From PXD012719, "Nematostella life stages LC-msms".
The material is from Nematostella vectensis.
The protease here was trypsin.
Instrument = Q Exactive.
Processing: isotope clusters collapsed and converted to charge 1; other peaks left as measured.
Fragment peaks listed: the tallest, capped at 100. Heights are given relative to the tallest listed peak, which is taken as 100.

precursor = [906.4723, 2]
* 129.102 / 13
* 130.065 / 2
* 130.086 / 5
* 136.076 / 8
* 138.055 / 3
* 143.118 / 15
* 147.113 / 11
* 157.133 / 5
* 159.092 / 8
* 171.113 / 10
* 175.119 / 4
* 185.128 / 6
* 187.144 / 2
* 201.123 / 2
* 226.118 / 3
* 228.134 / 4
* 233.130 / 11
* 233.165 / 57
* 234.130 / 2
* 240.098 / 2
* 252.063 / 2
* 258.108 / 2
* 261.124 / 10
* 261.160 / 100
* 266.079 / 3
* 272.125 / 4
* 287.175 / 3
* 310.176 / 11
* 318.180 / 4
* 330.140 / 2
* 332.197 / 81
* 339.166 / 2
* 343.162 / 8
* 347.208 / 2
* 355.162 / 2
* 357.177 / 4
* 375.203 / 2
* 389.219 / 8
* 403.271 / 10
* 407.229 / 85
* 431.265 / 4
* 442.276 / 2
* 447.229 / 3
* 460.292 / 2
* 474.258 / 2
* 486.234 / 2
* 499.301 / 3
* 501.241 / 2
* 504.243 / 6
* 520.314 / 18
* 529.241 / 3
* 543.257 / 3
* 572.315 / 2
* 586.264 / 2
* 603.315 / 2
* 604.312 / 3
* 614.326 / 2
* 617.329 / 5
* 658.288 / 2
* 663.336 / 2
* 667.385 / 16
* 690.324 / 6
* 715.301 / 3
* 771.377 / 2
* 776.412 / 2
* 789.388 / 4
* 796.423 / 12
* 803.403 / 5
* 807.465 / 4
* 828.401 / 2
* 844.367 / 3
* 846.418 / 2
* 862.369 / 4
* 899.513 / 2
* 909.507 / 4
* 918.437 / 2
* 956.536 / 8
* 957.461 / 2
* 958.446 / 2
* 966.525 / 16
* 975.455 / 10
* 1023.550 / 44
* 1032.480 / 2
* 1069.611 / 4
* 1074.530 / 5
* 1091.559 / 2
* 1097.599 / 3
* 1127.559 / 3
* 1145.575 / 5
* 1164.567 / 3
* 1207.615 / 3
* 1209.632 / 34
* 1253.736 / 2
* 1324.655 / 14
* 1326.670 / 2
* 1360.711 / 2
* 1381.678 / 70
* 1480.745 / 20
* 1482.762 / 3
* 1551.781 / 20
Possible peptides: {"FLAVGDWGGLEFLPYK": "very strong"}
Monoisotopic mass: 1810.9294 Da; Matched intensity: 81%; Bonds covered: 14 of 15; Organism: Nematostella vectensis; Order not fixed by the main ion series: F1-L2
Fragment annotation: y1-H2O 129.102 | y1-NH3 130.086 | Y immonium 136.076 | AV-CO internal 143.118 | y1 147.113 | LA-CO internal 157.133 | W immonium 159.092 | AV internal 171.113 | LA internal 185.128 | AVG internal 228.134 | PY-CO internal 233.130 | a2 233.165 | PY internal 261.124 | b2 261.160 | VGD internal 272.125 | y2 310.176 | b3 332.197 | AVGD internal 343.162 | GGLE internal 357.177 | y3-H2O 389.219 | a4 403.271 | y3 407.229 | b4 431.265 | y4 520.314 | b6 603.315 | y5 667.385 | b7-H2O 771.377 | b7 789.388 | y6 796.423 | b8-H2O 828.401 | b8 846.418 | y7 909.507 | y8 966.525 | y9 1023.550 | b11-H2O 1127.559 | y10 1209.632 | y11 1324.655 | y12 1381.678 | y13 1480.745 | y14 1551.781